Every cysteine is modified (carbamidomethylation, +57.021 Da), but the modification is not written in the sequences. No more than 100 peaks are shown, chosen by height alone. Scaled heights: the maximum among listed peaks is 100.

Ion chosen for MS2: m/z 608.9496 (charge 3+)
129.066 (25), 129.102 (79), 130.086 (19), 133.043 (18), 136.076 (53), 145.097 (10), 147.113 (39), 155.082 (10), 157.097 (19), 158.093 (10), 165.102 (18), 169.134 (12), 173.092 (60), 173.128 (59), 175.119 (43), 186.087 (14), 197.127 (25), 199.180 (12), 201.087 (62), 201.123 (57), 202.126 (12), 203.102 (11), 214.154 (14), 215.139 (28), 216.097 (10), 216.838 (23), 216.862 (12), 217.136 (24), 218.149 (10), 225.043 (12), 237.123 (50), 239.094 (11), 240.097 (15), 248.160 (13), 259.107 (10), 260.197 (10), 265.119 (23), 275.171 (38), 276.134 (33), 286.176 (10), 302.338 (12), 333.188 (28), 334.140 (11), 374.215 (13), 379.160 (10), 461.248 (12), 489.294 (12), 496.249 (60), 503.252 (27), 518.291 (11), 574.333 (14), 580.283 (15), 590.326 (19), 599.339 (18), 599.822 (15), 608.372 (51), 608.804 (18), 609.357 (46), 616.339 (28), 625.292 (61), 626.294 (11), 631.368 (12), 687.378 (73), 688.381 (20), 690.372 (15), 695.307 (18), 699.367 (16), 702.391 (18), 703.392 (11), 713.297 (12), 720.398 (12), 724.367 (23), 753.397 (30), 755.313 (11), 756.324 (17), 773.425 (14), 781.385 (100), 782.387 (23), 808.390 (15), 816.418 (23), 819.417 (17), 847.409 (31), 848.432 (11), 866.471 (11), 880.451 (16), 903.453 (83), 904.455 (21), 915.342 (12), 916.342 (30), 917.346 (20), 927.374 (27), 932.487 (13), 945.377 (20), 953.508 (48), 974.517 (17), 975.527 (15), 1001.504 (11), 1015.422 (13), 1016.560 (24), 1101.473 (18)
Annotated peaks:
y1 +R 175.12
y3 +GT 333.19
y4 +Y 496.25
y5 +E 625.29
y6 +V 724.37
y7 +G 781.39
y8 +V 880.45
b2 +FQ 276.13
b6 713.30
b8 +MT 945.38
b10 +VG 1101.47
y1-NH3 158.09
b2-NH3 259.11
b8-H2O 927.37
immonium Y 136.08
y5 iso1 626.29
y7 iso1 782.39
First choice: FQNAHDMTVGVEYGTR
Certainty: confident, 99%
Molecular formula: C78H117N23O26S | Calculated mass: 1823.8261 Da | Mass error: +0.5 ppm | Intensity explained: 23% | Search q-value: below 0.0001 | From protein: Rab2a/ P-loop containing nucleoside triphosphate hydrolase superfamily protein (QR46_4030, A0A132NPN4) | Protein's organism: Giardia duodenalis | Order not shown by the fragments: F1-Q2, N3-D6, M7-T8, G14-T15

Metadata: The sample comes from Giardia duodenalis assemblage B. The study tests how stable transfection with a plasmid expressing a foreign gene (E. coli glucuronidase A, GusA, with a puromycin resistance marker) changes the whole proteome of Giardia lamblia WBC6 trophozoites. Untransfected and GusA-transfected trophozoites were compared by label-free shotgun proteomics with three biological replicates each and three repeat injections. Trophozoite pellets lysed in 8 M urea, reduced, alkylated, acetone precipitated, trypsin digested; 500 ng injected in triplicate on EASY-nLC 1000 C18 60 min gradient, Q Exactive HF, top-15 data-dependent acquisition. Sample details: strain: WBC6; material: trophozoites; genotype: wild type (untransfected); medium: modified TYI-S-33. Proteolytic enzyme: trypsin. Spectra were acquired by HCD fragmentation; the instrument was Q Exactive HF.